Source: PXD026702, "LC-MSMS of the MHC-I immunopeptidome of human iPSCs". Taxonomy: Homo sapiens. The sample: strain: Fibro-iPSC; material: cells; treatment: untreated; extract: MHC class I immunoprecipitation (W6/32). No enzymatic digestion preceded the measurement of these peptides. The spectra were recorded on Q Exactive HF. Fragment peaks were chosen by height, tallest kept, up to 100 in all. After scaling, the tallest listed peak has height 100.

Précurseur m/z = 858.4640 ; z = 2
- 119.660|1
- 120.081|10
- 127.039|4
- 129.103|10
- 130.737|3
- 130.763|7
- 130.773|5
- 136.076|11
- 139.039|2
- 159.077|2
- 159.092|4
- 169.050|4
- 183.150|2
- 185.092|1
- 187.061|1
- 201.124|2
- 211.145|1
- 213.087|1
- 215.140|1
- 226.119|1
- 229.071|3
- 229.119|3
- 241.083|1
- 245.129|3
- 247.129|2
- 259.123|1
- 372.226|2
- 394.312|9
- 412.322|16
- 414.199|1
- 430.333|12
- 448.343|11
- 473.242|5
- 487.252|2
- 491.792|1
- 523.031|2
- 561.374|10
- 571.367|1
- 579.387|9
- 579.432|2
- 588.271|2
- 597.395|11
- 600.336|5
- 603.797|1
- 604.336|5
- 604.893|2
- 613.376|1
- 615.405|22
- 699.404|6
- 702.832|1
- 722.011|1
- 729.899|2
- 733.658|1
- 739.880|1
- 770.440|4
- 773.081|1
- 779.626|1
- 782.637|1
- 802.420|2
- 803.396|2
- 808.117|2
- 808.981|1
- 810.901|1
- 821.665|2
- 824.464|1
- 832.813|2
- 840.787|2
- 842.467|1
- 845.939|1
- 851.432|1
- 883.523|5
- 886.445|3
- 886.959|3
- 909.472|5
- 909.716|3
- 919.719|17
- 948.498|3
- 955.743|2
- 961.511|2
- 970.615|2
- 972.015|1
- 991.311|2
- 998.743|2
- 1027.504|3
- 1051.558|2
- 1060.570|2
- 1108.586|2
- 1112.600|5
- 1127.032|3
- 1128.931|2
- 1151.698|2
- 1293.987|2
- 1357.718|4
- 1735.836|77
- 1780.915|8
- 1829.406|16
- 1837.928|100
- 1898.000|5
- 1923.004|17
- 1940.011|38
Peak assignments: 120.08 is immonium F; 229.12 is y2-H2O; 247.13 is y2; 372.23 is b4; 487.25 is b5; 600.34 is b6; 604.34 is y5; 699.40 is b7; 770.44 is b8; 883.52 is b9; 1112.60 is b11
Candidate sequences: {"SGKVDIVAINDPFIDL": "90%"}
Explained intensity: 8%
Bond coverage: 8 of 15
Protein match: Glyceraldehyde-3-phosphate dehydrogenase (GAPDH, P04406)
Organism: Homo sapiens
Observed mass: 1714.913 Da
Residues the ladder does not order: S1-V4, N10-D11, P12-I14, D15-L16